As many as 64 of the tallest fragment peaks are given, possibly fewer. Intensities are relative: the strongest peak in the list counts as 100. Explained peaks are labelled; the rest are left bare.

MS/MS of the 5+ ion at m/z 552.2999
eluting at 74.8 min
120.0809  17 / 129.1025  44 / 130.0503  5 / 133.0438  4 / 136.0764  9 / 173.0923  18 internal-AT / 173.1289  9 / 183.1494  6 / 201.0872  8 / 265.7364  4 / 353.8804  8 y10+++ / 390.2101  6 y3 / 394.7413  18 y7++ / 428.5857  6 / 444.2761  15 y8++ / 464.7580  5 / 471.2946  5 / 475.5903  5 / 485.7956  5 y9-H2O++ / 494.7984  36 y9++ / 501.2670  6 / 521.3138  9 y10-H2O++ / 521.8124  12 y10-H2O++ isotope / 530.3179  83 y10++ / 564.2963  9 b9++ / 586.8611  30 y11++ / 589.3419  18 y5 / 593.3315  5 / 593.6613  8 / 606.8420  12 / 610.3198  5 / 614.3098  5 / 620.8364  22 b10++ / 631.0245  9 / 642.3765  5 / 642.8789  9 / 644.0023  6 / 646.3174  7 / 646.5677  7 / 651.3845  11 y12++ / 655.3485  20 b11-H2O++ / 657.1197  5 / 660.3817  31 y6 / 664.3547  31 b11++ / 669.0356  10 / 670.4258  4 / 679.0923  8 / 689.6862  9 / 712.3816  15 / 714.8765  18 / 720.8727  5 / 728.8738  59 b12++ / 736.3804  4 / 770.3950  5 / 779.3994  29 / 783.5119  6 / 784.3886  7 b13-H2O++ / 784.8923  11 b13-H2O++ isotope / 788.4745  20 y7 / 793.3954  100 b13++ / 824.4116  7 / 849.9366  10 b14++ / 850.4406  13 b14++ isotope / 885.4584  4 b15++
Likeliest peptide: DNLERERITLSEELATVKAAKQRS (very strong, 99%)
Mods: none | Formula: C115H201N37O41 | Precursor error: -5.4 ppm | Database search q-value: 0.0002 | From protein: Rho-associated protein kinase let-502 (LOC113493196, A0A7E5VF05) | Position in protein: 593-616 | Organism: Trichoplusia ni | Measured neutral mass: 2756.463 Da

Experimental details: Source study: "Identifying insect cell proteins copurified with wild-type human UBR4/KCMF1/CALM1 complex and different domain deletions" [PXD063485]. This one is from Trichoplusia ni. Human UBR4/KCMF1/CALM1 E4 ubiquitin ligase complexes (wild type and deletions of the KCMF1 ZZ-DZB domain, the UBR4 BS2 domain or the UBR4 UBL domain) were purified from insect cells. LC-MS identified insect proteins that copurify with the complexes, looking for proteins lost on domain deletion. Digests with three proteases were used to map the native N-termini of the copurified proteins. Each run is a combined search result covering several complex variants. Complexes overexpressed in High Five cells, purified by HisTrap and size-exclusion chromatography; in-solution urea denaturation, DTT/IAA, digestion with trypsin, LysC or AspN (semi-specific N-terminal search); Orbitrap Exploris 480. Recorded for this sample: strain: High Five cells; material: purified recombinant human UBR4/KCMF1/CALM1 complex with copurified insect proteins; extract: HisTrap affinity and size-exclusion purification. enzyme=Asp-N. These are HCD spectra acquired on Orbitrap Exploris 480.